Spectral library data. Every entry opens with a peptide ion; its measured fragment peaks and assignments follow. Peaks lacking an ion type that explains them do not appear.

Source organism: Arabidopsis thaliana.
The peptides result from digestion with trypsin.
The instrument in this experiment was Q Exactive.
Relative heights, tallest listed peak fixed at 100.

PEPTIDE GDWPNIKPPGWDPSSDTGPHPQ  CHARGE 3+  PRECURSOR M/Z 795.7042
456.191 (5) [b(4)]
503.268 (13) [b(9)(2+)]
511.734 (31) [y(10)(2+)]
535.270 (9) [y(5)]
553.243 (30) [int PPGWD]
569.245 (5) [y(11)(2+)]
636.312 (20) [y(6)]
666.290 (6) [b(6)-NH3]
683.313 (6) [b(6)]
739.332 (6) [y(14)(2+)]
751.338 (14) [y(7)]
779.334 (17) [y(15)-NH3(2+)]
787.854 (68) [y(15)(2+)]
838.370 (25) [y(8)]
843.392 (4) [y(16)-NH3(2+)]
851.889 (26) [y(16)(2+)]
908.463 (14) [b(8)]
925.403 (30) [y(9)]
956.468 (6) [y(18)-H2O(2+)]
965.464 (11) [y(18)(2+)]
1005.517 (25) [b(9)]
1013.986 (54) [y(19)(2+)]
1022.458 (100) [y(10)]
1137.477 (17) [y(11)]
1363.638 (22) [b(12)]
1380.577 (13) [y(13)]
1477.642 (15) [y(14)]
1574.690 (83) [y(15)]
Confidence: 99%

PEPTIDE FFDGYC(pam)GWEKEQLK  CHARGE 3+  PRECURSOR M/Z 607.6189
499.291 (8) [y(4)-H2O]
517.300 (14) [y(4)]
596.294 (44) [y(9)(2+)]
645.399 (18) [y(5)]
677.822 (18) [y(10)(2+)]
706.343 (53) [y(11)(2+)]
755.348 (12) [y(12)-NH3(2+)]
763.854 (100) [y(12)(2+)]
774.438 (24) [y(6)]
837.387 (50) [y(13)(2+)]
960.509 (29) [y(7)]
1000.502 (8) [y(8)-NH3]
1017.539 (83) [y(8)]
1191.591 (58) [y(9)]
Confidence: 90%

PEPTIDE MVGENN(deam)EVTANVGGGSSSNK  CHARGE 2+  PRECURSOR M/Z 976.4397
435.223 (7) [y(4)]
514.196 (2) [b(5)-NH3]
522.256 (5) [y(5)]
531.229 (4) [b(5)]
579.270 (9) [y(6)]
618.280 (2) [y(7)-H2O]
636.297 (13) [y(7)]
646.250 (3) [b(6)]
675.306 (4) [y(8)-H2O]
693.319 (67) [y(8)]
757.274 (6) [b(7)-H2O]
768.349 (3) [y(16)(2+)]
775.290 (5) [b(7)]
792.387 (22) [y(9)]
852.383 (4) [y(18)-H2O(2+)]
856.351 (4) [b(8)-H2O]
861.386 (3) [y(18)(2+)]
889.402 (4) [y(10)-NH3]
906.429 (37) [y(10)]
910.909 (3) [y(19)(2+)]
957.401 (3) [b(9)-H2O]
959.445 (4) [y(11)-H2O]
1028.443 (5) [b(10)-H2O]
1060.493 (8) [y(12)-H2O]
1078.515 (100) [y(12)]
1177.585 (68) [y(13)]
1241.542 (3) [b(12)-H2O]
1259.558 (5) [b(12)]
1288.614 (8) [y(14)-H2O]
1306.627 (43) [y(14)]
1403.640 (8) [y(15)-H2O]
1421.656 (52) [y(15)]
1517.675 (11) [b(16)]
1535.697 (45) [y(16)]
1703.746 (10) [y(18)-H2O]
1721.765 (39) [y(18)]
Confidence: 98%